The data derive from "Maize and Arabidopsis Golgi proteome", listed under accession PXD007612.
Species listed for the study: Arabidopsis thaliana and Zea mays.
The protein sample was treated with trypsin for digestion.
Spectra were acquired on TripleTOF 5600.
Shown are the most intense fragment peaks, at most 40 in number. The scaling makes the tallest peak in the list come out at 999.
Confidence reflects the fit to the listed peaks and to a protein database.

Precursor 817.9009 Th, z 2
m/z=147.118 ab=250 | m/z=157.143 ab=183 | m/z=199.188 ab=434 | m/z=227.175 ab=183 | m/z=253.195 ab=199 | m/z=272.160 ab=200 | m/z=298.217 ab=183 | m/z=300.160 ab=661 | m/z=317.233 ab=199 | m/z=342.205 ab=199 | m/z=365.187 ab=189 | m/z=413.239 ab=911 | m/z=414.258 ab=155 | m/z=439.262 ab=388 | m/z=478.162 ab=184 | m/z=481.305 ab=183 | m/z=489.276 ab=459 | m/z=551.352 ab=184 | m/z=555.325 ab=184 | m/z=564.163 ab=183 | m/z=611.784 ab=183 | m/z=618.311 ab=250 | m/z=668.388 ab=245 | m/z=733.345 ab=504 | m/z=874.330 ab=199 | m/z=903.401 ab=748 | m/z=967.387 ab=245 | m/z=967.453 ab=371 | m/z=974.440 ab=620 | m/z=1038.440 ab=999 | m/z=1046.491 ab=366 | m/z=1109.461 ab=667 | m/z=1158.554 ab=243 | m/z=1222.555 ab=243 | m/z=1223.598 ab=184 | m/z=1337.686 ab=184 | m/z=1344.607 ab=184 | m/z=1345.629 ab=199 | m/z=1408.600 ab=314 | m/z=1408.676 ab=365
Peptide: LLADLAASM[Oxidation]DEGDVAK, probability 99%
PTMs: oxidation on M9
Chemical formula: C68H115N17O27S
Precursor mass error: +0.2 ppm
Neutral mass: 1633.787 Da
Order not fixed by the main ion series: S8-M9, G12-A15
Assignments: 147.118 [y1]; 199.188 [a2]; 227.175 [b2]; 298.217 [b3]; 300.160 [internal-LAD]; 413.239 [b4]; 489.276 [y5]; 611.784 [y12^2]; 618.311 [y6]; 668.388 [b7]; 733.345 [y7]; 903.401 [y9-CH4SO]; 967.387 [y9]; 974.440 [y10-CH4SO]; 1038.440 [y10]; 1109.461 [y11]; 1158.554 [y12-CH4SO]; 1222.555 [y12]; 1408.600 [y14]